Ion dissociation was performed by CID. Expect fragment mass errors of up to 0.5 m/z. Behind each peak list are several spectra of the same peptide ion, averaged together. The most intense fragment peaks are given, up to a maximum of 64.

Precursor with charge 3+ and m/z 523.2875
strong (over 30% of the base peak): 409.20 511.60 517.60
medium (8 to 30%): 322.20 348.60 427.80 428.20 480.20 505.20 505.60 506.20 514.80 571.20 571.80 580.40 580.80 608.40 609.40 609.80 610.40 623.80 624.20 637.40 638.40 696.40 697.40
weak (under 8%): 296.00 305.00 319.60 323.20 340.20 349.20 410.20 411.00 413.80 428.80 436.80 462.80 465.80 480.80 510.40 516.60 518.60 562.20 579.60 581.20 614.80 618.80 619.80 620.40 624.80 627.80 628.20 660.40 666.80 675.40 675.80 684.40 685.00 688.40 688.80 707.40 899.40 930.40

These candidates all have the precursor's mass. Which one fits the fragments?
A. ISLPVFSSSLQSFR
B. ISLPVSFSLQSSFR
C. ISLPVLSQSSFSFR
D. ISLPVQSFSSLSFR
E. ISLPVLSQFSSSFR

D, which is ISLPVQSFSSLSFR. Matching b and y ions: 7 for A, 8 for B, 8 for C, 14 for D and 8 for E.

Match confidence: high, 99%
Annotated peaks: y2 322.20, y6++ 348.60, y3 409.20, y3 isotope 410.20, b8-H2O++ 427.80, b8++ 436.80, y8++ 465.80, b9++ 480.20, y4-NH3 505.20, b5 510.40, b10-H2O++ 514.80, precursor-H2O+++ 517.60, b11++ 580.40, y5 609.40, b6-H2O 620.40, b12++ 623.80, y11++ 627.80, b6 638.40, y12++ 684.40, y6 696.40, b7-H2O 707.40, y8 930.40